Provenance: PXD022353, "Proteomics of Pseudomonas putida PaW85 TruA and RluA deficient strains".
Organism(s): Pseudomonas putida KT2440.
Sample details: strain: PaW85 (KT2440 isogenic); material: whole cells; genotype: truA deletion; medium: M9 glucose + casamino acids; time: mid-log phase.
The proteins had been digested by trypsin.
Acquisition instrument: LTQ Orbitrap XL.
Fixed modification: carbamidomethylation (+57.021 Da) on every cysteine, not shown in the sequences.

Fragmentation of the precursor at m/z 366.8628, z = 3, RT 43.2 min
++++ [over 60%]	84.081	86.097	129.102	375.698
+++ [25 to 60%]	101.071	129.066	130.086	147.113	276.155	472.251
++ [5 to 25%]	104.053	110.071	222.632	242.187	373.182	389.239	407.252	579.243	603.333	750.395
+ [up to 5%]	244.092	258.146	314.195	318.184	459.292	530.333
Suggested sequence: IRHLDDMAK
Est. probability: 0.99
Alternative assignments: none in contention
Elemental formula: C46H79N15O14S | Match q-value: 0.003 | Protein: UDP-3-O-acylglucosamine N-acyltransferase (lpxD, Q88MH0) | Protein positions: 321-329 | Organism: Pseudomonas putida | Order taken from the database: I1-H3, M7-A8
Peak annotations: 147.11 [y1] | 579.24 [y5] | 407.25 [b3] | 318.18 [b5 2+] | 750.40 [b6] | 375.70 [b6 2+] | 129.10 [y1-H2O] | 130.09 [y1-NH3] | 389.24 [b3-H2O] | 84.08 [imm K-NH3] | 86.10 [imm L/I] | 104.05 [imm M] | 110.07 [imm H]